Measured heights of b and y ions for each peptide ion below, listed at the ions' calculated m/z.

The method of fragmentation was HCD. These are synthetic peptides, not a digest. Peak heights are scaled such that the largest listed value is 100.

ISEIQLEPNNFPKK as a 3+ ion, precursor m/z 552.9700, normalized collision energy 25
147.113 Th, 3 = y1; 201.123 Th, 19 = b2; 275.208 Th, 1 = y2; 330.166 Th, 12 = b3;
372.261 Th, 9 = y3; 422.737 Th, 32 = y7^2+; 443.250 Th, 6 = b4; 487.259 Th, 4 = y8^2+;
519.329 Th, 3 = y4; 543.801 Th, 9 = y9^2+; 571.309 Th, 15 = b5; 607.830 Th, 21 = y10^2+;
633.372 Th, 3 = y5; 664.372 Th, 27 = y11^2+; 684.393 Th, 9 = b6; 728.893 Th, 40 = y12^2+;
747.415 Th, 2 = y6; 772.409 Th, 100 = y13^2+; 813.435 Th, 3 = b7; 844.468 Th, 57 = y7;
973.510 Th, 10 = y8; 1086.594 Th, 10 = y9; 1214.653 Th, 2 = y10

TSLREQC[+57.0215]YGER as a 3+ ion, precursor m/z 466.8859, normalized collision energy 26
175.119 Th, 4 = y1; 189.087 Th, 15 = b2; 262.627 Th, 2 = y4^2+; 304.162 Th, 2 = y2;
342.642 Th, 2 = y5^2+; 358.190 Th, 3 = b6^2+; 361.183 Th, 28 = y3; 438.206 Th, 8 = b7^2+;
524.246 Th, 29 = y4; 549.243 Th, 20 = y8^2+; 587.315 Th, 3 = b5; 605.785 Th, 100 = y9^2+;
649.301 Th, 84 = y10^2+; 684.277 Th, 12 = y5; 715.373 Th, 9 = b6; 875.404 Th, 3 = b7

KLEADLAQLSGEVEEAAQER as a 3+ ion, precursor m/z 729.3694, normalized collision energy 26
175.119 Th, 8 = y1; 242.186 Th, 1 = b2; 287.651 Th, 1 = y5^2+; 304.162 Th, 15 = y2;
335.692 Th, 1 = b6^2+; 352.172 Th, 1 = y6^2+; 371.211 Th, 9 = b7^2+; 416.693 Th, 3 = y7^2+;
432.220 Th, 27 = y3; 435.240 Th, 14 = b8^2+; 442.266 Th, 3 = b4; 466.228 Th, 9 = y8^2+;
491.782 Th, 16 = b9^2+; 503.257 Th, 43 = y4; 530.749 Th, 1 = y9^2+; 535.298 Th, 16 = b10^2+;
557.293 Th, 8 = b5; 559.260 Th, 1 = y10^2+; 563.809 Th, 4 = b11^2+; 574.294 Th, 43 = y5;
602.776 Th, 4 = y11^2+; 628.330 Th, 26 = b12^2+; 659.318 Th, 5 = y12^2+; 670.377 Th, 18 = b6;
677.864 Th, 8 = b13^2+; 703.337 Th, 55 = y6; 741.414 Th, 28 = b7; 806.907 Th, 8 = b15^2+;
832.380 Th, 100 = y7; 842.425 Th, 6 = b16^2+; 869.473 Th, 54 = b8; 877.944 Th, 2 = b17^2+;
931.448 Th, 42 = y8; 982.557 Th, 27 = b9; 1060.491 Th, 9 = y9; 1069.589 Th, 12 = b10;
1117.512 Th, 29 = y10; 1126.610 Th, 8 = b11; 1204.544 Th, 23 = y11; 1255.653 Th, 28 = b12;
1317.628 Th, 4 = y12; 1354.721 Th, 8 = b13; 1483.764 Th, 1 = b14

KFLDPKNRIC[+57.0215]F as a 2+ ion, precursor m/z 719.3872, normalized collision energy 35
166.086 Th, 2 = y1; 276.171 Th, 7 = b2; 326.117 Th, 5 = y2; 389.255 Th, 6 = b3;
419.224 Th, 2 = y6^2+; 422.240 Th, 1 = b7^2+; 439.201 Th, 1 = y3; 467.750 Th, 22 = y7^2+;
500.290 Th, 2 = b8^2+; 504.282 Th, 17 = b4; 525.263 Th, 1 = y8^2+; 556.832 Th, 1 = b9^2+;
581.805 Th, 2 = y9^2+; 595.302 Th, 3 = y4; 601.334 Th, 1 = b5; 636.848 Th, 1 = b10^2+;
655.340 Th, 4 = y10^2+; 709.345 Th, 8 = y5; 729.429 Th, 1 = b6; 837.440 Th, 5 = y6;
843.472 Th, 3 = b7; 934.493 Th, 100 = y7; 999.573 Th, 1 = b8; 1049.520 Th, 10 = y8;
1112.657 Th, 1 = b9; 1162.604 Th, 9 = y9; 1309.672 Th, 4 = y10